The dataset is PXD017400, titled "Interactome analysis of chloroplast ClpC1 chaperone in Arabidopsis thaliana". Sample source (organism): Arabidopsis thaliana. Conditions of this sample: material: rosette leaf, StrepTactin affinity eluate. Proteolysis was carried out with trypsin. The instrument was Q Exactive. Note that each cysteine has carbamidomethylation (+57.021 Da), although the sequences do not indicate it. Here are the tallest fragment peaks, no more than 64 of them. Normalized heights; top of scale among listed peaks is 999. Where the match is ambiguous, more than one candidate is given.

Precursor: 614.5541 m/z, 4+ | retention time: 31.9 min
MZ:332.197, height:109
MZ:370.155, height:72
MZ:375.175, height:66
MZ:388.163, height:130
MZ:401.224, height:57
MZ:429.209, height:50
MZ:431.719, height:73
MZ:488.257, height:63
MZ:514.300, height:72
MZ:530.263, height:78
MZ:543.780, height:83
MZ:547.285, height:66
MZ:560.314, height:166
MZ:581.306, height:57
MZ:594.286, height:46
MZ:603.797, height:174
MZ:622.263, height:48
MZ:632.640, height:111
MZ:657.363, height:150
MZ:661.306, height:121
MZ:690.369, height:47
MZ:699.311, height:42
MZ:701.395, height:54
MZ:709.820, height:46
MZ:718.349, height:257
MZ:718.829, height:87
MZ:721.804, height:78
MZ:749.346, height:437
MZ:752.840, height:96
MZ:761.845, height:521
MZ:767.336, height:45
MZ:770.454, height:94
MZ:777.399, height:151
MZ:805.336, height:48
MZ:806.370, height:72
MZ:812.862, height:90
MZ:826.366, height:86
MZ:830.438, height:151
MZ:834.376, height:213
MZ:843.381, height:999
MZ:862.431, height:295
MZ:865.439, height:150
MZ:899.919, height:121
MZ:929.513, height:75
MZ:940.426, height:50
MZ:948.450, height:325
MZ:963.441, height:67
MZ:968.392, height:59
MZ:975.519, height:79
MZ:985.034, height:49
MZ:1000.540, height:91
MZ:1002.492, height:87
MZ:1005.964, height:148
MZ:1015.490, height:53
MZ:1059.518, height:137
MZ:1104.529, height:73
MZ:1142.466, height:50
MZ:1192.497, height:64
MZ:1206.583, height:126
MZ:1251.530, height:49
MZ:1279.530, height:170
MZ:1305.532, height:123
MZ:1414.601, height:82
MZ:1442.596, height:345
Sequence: LFAIDPIYSNDFGHFHEAHPK - 99%
Modified residues: none; Elemental formula: C116H159N29O31; Calculated mass: 2454.1757 Da; Bond coverage: 12 of 20; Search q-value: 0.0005; Order not shown by the fragments: L1-A3, S9-N10, F15-H16, E17-K21
Fragment ions:
* 581.306 = y5
* 865.439 = y7
* 1002.492 = y8
* 1059.518 = y9
* 530.263 = y9(2+)
* 1206.583 = y10
* 603.797 = y10(2+)
* 661.306 = y11(2+)
* 761.845 = y13(2+)
* 843.381 = y14(2+)
* 899.919 = y15(2+)
* 948.450 = y16(2+)
* 632.640 = y16(3+)
* 1005.964 = y17(2+)
* 332.197 = b3
* 560.314 = b5
* 657.363 = b6
* 770.454 = b7
* 709.820 = y12-NH3(2+)
* 752.840 = y13-H2O(2+)
* 834.376 = y14-H2O(2+)